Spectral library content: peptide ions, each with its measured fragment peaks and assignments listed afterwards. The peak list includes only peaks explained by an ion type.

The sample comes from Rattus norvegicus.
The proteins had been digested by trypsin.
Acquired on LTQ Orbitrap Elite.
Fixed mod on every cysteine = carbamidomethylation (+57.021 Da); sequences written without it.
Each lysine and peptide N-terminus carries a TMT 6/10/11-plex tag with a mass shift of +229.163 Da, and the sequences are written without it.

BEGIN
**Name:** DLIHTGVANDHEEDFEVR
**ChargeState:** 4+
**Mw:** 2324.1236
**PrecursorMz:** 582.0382
Mass|intensity|Annotation
102.0548|49|immonium E
110.0711|999|immonium H
112.0868|65|immonium R-17
120.0806|184|immonium F
158.0924|95|y1-17
175.1189|772|y1
230.1700|358|cleaved tag
274.1873|174|y2
345.1972|160|b1
354.7158|81|b4^2
405.2389|40|b5^2
424.7448|57|b6-18^2
430.2859|98|a2
433.7502|66|b6^2
458.2812|326|b2
483.2852|44|b7^2
530.7386|36|y8^2
543.3705|71|a3
550.2978|161|y4
571.3653|393|b3
624.3325|88|b10-18^2
633.3380|75|b10^2
665.3254|64|y5
680.7917|35|y11^2
923.4110|125|y7
1060.4684|35|y8
END
How sure: 99%